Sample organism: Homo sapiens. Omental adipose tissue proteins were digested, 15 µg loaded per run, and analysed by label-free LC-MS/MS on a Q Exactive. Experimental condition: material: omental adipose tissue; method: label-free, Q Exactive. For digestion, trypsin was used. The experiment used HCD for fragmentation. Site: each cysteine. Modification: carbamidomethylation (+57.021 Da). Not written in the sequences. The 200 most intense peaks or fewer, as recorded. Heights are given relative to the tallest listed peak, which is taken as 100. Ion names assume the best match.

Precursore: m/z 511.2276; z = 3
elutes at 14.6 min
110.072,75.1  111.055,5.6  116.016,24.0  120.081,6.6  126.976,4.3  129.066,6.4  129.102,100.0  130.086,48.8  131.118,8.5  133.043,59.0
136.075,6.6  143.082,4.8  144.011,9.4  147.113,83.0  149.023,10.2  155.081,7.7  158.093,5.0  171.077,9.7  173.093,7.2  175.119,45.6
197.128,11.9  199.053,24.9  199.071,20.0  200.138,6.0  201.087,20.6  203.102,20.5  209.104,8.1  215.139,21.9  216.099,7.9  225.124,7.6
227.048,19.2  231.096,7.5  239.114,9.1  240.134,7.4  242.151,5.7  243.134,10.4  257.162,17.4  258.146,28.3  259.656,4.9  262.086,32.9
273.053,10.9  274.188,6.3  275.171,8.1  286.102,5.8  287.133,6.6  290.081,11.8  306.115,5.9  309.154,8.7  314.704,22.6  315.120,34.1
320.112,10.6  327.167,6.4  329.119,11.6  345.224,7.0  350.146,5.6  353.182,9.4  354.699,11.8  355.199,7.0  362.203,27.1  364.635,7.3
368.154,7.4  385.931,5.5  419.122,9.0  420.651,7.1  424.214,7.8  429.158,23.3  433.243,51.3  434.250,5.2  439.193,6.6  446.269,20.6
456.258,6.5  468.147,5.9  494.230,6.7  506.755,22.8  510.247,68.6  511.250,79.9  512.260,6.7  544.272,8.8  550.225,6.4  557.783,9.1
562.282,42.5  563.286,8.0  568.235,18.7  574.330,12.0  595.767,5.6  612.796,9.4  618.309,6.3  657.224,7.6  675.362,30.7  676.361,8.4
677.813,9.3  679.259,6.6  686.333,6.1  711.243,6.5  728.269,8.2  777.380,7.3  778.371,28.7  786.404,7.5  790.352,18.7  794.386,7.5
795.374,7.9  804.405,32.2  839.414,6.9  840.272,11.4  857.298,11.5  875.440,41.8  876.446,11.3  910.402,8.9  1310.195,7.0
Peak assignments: 147.113 = y(1); 275.171 = y(2); 362.203 = y(3); 433.243 = y(4); 562.282 = y(5); 675.362 = y(6); 804.405 = y(7); 875.440 = y(8); 506.755 = y(9)^2; 686.333 = y(12)^2; 290.081 = b(2); 419.122 = b(3); 657.224 = b(5); 329.119 = b(5)^2; 728.269 = b(6); 364.635 = b(6)^2; 857.298 = b(7); 429.158 = b(7)^2; 550.225 = b(9)^2; 129.102 = y(1)-H2O; 130.086 = y(1)-NH3; 257.162 = y(2)-H2O; 258.146 = y(2)-NH3; 173.093 = y(3)-NH3^2; 544.272 = y(5)-H2O; 786.404 = y(7)-H2O; 612.796 = y(11)-H2O^2; 677.813 = y(12)-NH3^2; 320.112 = b(5)-H2O^2; 133.043 = a(1); 262.086 = a(2); 201.087 = internal AE; 203.102 = internal ET-CO; 209.104 = internal HA; 215.139 = internal EL-CO; 216.099 = internal SQ; 225.124 = internal EL-H2O; 231.096 = internal ET; 239.114 = internal TH; 243.134 = internal EL; 287.133 = internal ASQ; 350.146 = internal ETH-H2O; 368.154 = internal ETH; 439.193 = internal ETHA; 110.072 = immonium H; 434.250 = y(4) M+1; 563.286 = y(5) M+1; 676.361 = y(6) M+1; 876.446 = y(8) M+1
Sequences that fit:
  CEETHAELEASQK [very high, 99%]
Mods: only the fixed ones
Formula: C61H98N18O26S
Mass error: -0.7 ppm
Matched intensity: 57%
Measured neutral mass: 1530.661 Da